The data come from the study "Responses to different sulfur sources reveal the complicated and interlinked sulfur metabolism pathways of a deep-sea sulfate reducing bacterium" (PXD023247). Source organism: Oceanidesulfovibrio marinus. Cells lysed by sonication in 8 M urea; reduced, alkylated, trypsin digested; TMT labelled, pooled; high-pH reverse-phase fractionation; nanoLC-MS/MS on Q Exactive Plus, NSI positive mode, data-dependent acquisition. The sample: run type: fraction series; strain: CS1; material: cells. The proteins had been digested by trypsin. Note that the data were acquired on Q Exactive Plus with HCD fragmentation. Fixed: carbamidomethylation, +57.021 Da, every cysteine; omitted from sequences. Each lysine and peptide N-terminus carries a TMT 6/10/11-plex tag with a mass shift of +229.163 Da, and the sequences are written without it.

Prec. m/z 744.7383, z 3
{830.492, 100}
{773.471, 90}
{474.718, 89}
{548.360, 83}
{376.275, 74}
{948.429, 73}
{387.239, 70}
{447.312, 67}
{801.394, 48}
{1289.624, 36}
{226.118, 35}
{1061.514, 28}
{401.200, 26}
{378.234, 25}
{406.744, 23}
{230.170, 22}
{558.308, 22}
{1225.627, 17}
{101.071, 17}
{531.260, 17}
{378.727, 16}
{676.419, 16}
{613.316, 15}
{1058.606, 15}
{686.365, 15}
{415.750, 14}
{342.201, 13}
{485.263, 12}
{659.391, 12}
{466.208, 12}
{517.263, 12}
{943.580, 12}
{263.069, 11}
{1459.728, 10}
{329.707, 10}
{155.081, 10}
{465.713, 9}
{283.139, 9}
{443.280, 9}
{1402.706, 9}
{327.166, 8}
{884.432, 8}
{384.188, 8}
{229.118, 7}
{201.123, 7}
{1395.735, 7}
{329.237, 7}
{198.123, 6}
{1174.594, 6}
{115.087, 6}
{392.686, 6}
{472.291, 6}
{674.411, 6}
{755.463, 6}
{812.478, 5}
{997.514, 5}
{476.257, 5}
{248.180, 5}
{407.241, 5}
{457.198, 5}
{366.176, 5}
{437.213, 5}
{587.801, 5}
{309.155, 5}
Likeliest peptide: VNDQDM(+15.99)ILDIGPQTAK
Reliability: very strong, 99%
Modifications: oxidation on M6 | Formula: C90[13C]8H164N22[15N]2O32S | Mass error: +2.6 ppm | Matched intensity: 82% | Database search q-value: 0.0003 | Protein: Phosphoglycerate kinase (pgk, A0A6P1ZLI5) | Protein's organism: Oceanidesulfovibrio marinus
Explained peaks:
- 101.071: imm. Q
- 155.081: internal GP
- 198.123: internal PQ-28
- 201.123: internal LD-28
- 226.118: internal PQ
- 229.118: internal LD
- 230.170: tag ion
- 263.069: internal DM(+15.99)
- 283.139: internal GPQ
- 309.155: internal PQT-18
- 327.166: internal PQT
- 329.237: b(1)
- 329.707: y(4)-18^2
- 342.201: internal ILD
- 376.275: y(1)
- 378.234: y(5)-18^2
- 378.727: y(5)-17^2
- 384.188: internal GPQT
- 387.239: y(5)^2
- 406.744: y(6)-18^2
- 407.241: y(6)-17^2
- 415.750: y(6)^2
- 443.280: b(2)
- 447.312: y(2)
- 472.291: y(7)^2
- 548.360: y(3)
- 558.308: b(3)
- 659.391: y(4)-17
- 676.419: y(4)
- 686.365: b(4)
- 755.463: y(5)-18
- 773.471: y(5)
- 801.394: b(5)
- 812.478: y(6)-18
- 830.492: y(6)
- 884.432: b(6)-64
- 943.580: y(7)
- 948.429: b(6)
- 997.514: b(7)-64
- 1058.606: y(8)
- 1061.514: b(7)
- 1174.594: b(8)
- 1225.627: b(9)-64
- 1289.624: b(9)
- 1395.735: b(11)-64
- 1402.706: b(10)
- 1459.728: b(11)